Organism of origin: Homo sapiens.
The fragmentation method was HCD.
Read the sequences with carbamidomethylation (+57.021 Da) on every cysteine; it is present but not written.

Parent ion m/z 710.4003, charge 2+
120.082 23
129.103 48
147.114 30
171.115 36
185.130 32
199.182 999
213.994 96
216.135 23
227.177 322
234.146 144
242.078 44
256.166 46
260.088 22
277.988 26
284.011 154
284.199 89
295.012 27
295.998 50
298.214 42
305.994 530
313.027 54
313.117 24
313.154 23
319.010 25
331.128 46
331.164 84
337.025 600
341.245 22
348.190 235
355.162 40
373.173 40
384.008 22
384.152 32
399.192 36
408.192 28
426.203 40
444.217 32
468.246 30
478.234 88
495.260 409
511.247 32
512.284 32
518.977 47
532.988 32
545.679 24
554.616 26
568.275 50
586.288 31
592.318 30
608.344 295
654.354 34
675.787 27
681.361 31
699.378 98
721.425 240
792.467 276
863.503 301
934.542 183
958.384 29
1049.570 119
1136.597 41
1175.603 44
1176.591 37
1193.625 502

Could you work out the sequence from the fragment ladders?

The precursor is at m/z 710.4003, its charge is 2+, and its neutral mass is 1418.786 Da.

y ladder (C-terminus first), start = water + proton (19.018):
y1 147.114: +128.096 = K
y2 234.146: +87.032 = S
y3 348.190: +114.044 = N
y4 495.260: +147.070 = F
y5 608.344: +113.084 = L/I
y6 721.425: +113.081 = L/I
y7 792.467: +71.042 = A
y8 863.503: +71.036 = A
y9 934.542: +71.039 = A
y10 1049.570: +115.028 = D
y11 1136.597: +87.027 = S
y12 1193.625: +57.028 = G
Gap between the last y ion and the whole peptide (MH+): 226.17 = a gap consistent with L/I + L/I

b series from the N-terminal end, starting value H+ (1.007):
b2 227.177: +226.170 = a gap consistent with L/I + L/I
b3 284.199: +57.022 = G
b ion 699.378: +415.179 = a stretch of undetermined residues

Together the steps give [226.170 Da]GSDAAALLFNSK, with each open stretch written as its mass. Any L could be I.

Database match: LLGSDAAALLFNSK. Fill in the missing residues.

LL weighs 226.168, for the gap of 226.170.
The whole peptide comes to 1418.777 Da, against 1418.786 measured.

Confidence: 0.99
Fragment ions: 120.082 imm(F), 129.103 y1-H2O, 147.114 y1, 171.115 internal-LG, 185.130 internal-AL, 199.182 a2, 216.135 y2-H2O, 227.177 b2, 234.146 y2, 242.078 internal-GSD-H2O, 256.166 internal-AAL, 260.088 internal-GSD, 284.199 b3, 298.214 internal-ALL, 331.128 internal-GSDA, 331.164 y3-NH3, 348.190 y3, 373.173 internal-LGSD, 468.246 b5-H2O, 478.234 y4-NH3, 495.260 y4, 608.344 y5, 681.361 b8-H2O, 699.378 b8, 721.425 y6, 792.467 y7, 863.503 y8, 934.542 y9, 1049.570 y10, 1136.597 y11, 1175.603 y12-H2O, 1176.591 y12-NH3, 1193.625 y12